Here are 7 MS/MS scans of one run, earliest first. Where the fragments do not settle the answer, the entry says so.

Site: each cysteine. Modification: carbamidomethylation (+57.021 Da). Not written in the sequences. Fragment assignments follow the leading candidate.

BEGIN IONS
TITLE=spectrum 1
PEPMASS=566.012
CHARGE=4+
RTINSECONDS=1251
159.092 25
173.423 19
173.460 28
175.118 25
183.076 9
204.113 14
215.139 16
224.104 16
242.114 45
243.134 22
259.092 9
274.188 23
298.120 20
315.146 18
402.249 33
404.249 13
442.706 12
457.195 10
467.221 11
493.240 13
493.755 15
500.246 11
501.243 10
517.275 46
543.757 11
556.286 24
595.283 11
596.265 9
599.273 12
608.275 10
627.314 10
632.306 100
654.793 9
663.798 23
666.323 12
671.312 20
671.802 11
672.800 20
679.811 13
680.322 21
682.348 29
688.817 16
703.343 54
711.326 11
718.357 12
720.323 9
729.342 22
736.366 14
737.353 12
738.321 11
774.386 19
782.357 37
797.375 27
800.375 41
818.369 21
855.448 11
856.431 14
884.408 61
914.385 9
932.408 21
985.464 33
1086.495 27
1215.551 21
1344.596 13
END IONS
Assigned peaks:
* 175.118 = y1 +R
* 274.188 = y2 +V
* 402.249 = y3 +Q
* 517.275 = y4 +D
* 632.306 = y5 +D
* 703.343 = y6 +A
* 774.386 = y7 +A
* 457.195 = b3 +(ac)-NYH
* 671.312 = b5 +TL
* 818.369 = b6 +M(ox)
* 932.408 = b7 +N
* 680.322 = b11++
* 500.246 = y4-NH3
* 884.408 = y8-H2O
* 1086.495 = y10-H2O
* 543.757 = y10-H2O++
* 1215.551 = y11-NH3
* 608.275 = y11-NH3++
* 914.385 = b7-H2O
* 671.802 = b11-NH3++
* 627.314 = internal PKDSQA
Possible sequences: {"(ac)-NYHTLM(ox)NPKDSQAADDQVR": "80%", "something unlisted": "20%"}

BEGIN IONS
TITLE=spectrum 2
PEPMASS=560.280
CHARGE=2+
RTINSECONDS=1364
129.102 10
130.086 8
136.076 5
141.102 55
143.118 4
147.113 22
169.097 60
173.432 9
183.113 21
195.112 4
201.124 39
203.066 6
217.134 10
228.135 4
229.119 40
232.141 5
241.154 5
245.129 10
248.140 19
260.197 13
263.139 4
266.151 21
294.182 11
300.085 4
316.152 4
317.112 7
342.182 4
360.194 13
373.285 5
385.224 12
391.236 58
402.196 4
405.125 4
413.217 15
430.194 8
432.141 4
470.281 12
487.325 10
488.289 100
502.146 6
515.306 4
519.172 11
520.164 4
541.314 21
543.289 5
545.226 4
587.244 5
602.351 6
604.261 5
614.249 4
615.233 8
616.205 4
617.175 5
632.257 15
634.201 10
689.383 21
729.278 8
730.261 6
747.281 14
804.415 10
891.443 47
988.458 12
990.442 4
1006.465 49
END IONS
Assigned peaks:
* 147.113 = y1 +K
* 260.197 = y2 +I
* 373.285 = y3 +I
* 487.325 = y4 +N
* 602.351 = y5 +N(deam)
* 689.383 = y6 +S
* 804.415 = y7 +D
* 891.443 = y8 +S
* 1006.465 = y9 +D
* 229.119 = b2 +ID
* 316.152 = b3 +S
* 747.281 = b7
* 129.102 = y1-H2O
* 130.086 = y1-NH3
* 988.458 = y9-H2O
* 615.233 = b6-H2O
* 616.205 = b6-NH3
* 729.278 = b7-H2O
* 730.261 = b7-NH3
* 201.124 = a2
* 317.112 = internal SN(deam)N
* 405.125 = internal DSDS
* 430.194 = internal SN(deam)NI
Possible sequences: {"IDSDSN(deam)NIIK": "85%", "IDSDSNN(deam)IIK": "10%"}
Same sequence; the site is what is uncertain.
Calculated monoisotopic mass: 1118.5455 Da
From protein: YARHG domain-containing protein (HMPREF0397_1238, D5RDF3)
Position in protein: 375-384

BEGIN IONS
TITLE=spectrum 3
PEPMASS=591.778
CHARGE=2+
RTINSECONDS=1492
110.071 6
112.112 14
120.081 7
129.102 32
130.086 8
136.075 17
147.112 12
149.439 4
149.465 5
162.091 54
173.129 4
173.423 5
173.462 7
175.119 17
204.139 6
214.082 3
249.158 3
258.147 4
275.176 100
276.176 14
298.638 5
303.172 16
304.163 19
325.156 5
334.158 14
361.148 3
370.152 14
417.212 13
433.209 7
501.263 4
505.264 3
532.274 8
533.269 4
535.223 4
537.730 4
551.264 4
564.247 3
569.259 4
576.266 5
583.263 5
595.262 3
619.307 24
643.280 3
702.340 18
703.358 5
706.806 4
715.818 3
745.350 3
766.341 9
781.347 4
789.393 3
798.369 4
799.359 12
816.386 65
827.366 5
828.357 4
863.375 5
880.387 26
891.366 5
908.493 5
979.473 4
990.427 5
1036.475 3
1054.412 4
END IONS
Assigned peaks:
* 175.119 = y1 +R
* 304.163 = y2 +E
* 433.209 = y3 +E
* 532.274 = y4 +V
* 619.307 = y5 +S
* 766.341 = y6 +M(ox)
* 880.387 = y7 +N
* 303.172 = b2 +(+26)-LY
* 417.212 = b3 +N
* 564.247 = b4 +M(ox)
* 702.340 = y6-CH4SO
* 816.386 = y7-CH4SO
* 990.427 = b8-H2O
* 112.112 = a1
* 275.176 = a2
* 583.263 = parent-NH3++
* 136.075 = imm Y
Possible sequences: {"(+26)-LYNM(ox)SVEER": "85%", "something unlisted": "15%"}
Calculated monoisotopic mass: 1181.5387 Da
From protein: Glycosyltransferase, group 1 family protein (HMPREF0397_1952, D5RFG7)
Position in protein: 361-369

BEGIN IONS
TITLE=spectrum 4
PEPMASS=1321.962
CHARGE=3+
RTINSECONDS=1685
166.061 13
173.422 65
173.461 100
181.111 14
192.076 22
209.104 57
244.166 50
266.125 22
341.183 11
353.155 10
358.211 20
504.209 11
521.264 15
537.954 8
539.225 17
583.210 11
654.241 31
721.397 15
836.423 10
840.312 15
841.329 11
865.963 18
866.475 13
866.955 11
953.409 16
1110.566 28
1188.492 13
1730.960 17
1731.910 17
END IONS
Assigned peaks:
* 244.166 = y2 +PK
* 358.211 = y3 +N
* 521.264 = y4 +Y
* 721.397 = y6 +TV
* 836.423 = y7 +D
* 209.104 = b2 +AH
* 266.125 = b3 +G
* 353.155 = b4 +S
* 539.225 = b6 +GE
* 654.241 = b7 +N(deam)
* 840.312 = b9 +GE
* 953.409 = b10 +I
* 341.183 = y3-NH3
* 504.209 = b11-NH3++
* 181.111 = a2
Possible sequences: {"AHGSGEN(deam)GEIAYNSLNNIKEEVKVDNQVDDTVYNPK picked at isotope +2": "90%"}
Calculated monoisotopic mass: 3960.8613 Da
From protein: DegT/DnrJ/EryC1/StrS aminotransferase family protein (degT, D5RFH1)
Position in protein: 220-255

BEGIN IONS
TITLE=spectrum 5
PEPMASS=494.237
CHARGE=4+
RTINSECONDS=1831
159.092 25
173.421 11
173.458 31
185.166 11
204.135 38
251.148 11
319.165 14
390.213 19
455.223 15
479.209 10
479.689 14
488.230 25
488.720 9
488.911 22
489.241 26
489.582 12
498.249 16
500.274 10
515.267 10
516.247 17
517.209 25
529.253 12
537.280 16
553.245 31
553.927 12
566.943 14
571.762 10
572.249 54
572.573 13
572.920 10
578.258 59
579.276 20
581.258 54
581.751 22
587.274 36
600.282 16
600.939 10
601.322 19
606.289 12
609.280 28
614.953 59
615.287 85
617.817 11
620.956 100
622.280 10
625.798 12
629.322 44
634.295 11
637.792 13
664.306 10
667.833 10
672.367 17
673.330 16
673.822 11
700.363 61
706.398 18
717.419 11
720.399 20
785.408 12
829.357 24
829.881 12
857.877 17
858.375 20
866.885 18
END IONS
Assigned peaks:
* 204.135 = y2 +GK
* 319.165 = y3 +D
* 581.258 = y9++
* 637.792 = y10++ +I
* 587.274 = y14+++
* 620.956 = y15+++ +T
* 500.274 = b4
* 629.322 = b5 +E
* 700.363 = b6 +A
* 479.209 = y8-H2O++
* 479.689 = y8-NH3++
* 572.249 = y9-H2O++
* 664.306 = y11-H2O++
* 672.367 = a6
* 159.092 = imm W
Possible sequences: {"LTREEAIWLVNEYDGK with a calcium ion in place of two protons (+37.947 Da); the site is not settled": "90%"}
From protein: N-acetyl sugar amidotransferase (HMPREF0397_1941, D5RFF6)
Position in protein: 309-324

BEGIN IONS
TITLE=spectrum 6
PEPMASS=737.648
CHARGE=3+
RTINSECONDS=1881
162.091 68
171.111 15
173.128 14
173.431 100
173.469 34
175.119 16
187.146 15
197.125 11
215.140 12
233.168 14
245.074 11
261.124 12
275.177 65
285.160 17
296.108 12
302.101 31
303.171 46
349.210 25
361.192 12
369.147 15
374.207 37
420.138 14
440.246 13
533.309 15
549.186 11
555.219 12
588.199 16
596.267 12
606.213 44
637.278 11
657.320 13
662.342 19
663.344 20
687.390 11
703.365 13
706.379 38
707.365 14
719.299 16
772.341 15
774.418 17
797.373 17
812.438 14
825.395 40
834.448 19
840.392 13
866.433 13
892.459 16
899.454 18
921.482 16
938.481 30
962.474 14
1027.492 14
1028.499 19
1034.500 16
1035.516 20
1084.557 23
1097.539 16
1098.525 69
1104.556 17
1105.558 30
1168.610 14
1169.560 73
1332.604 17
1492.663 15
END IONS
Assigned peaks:
* 662.342 = y5
* 825.395 = y6 +Y
* 938.481 = y7 +L
* 1098.525 = y8 +C
* 1169.560 = y9 +A
* 1332.604 = y10 +Y
* 1492.663 = y11 +C
* 420.138 = b3 +(ac)-FDD
* 549.186 = b4 +E
* 606.213 = b5 +G
* 719.299 = b6 +I
* 588.199 = b5-H2O
* 162.091 = a1
* 302.101 = internal DEG
Possible sequences: {"(ac)-FDDEGICYACLYEEEKK": "90%"}
Calculated monoisotopic mass: 2209.9184 Da
From protein: N-acetyl sugar amidotransferase (HMPREF0397_1941, D5RFF6)
Position in protein: 18-34

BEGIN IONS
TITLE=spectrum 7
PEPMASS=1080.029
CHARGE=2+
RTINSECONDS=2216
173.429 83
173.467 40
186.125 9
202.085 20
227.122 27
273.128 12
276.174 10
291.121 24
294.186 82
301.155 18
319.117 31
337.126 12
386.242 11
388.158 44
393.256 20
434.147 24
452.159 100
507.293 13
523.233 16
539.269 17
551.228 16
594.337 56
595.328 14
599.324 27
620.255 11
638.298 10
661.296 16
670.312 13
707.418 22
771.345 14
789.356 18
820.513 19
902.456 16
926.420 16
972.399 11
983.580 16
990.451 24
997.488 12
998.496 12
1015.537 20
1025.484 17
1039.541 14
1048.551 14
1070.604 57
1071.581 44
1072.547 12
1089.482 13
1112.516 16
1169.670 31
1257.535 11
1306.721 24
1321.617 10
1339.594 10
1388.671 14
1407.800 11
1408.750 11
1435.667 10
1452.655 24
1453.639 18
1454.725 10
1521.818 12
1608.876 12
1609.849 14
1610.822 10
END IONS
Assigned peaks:
* 294.186 = y2 +FK
* 393.256 = y3 +V
* 507.293 = y4 +N
* 594.337 = y5 +S
* 707.418 = y6 +I
* 820.513 = y7 +L
* 983.580 = y8 +Y
* 1070.604 = y9 +S
* 1169.670 = y10 +V
* 1306.721 = y11 +H
* 1407.800 = y12 +T
* 1521.818 = y13 +N
* 1608.876 = y14 +S
* 337.126 = b2 +(ac)-M(ox)F
* 452.159 = b3 +D
* 551.228 = b4 +V
* 1089.482 = b9
* 1339.594 = b11 +SY
* 1452.655 = b12 +L
* 276.174 = y2-H2O
* 273.128 = b2-CH4SO
* 319.117 = b2-H2O
* 388.158 = b3-CH4SO
* 434.147 = b3-H2O
* 620.255 = b5-H2O
* 789.356 = b7-CH4SO
* 972.399 = b8-H2O
* 1025.484 = b9-CH4SO
* 1112.516 = b10-CH4SO
* 661.296 = b11-H2O++
* 1388.671 = b12-CH4SO
* 523.233 = a4
* 301.155 = internal VSN
Possible sequences: {"(ac)-M(ox)FDVSNTHVSYLISNVFK": "80%", "something unlisted": "20%"}

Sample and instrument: Organism of origin: Fusobacterium nucleatum subsp. nucleatum ATCC 23726. Conditions of this sample: strain: ATCC 23726. The protease used was trypsin. Measured on Orbitrap Fusion (HCD).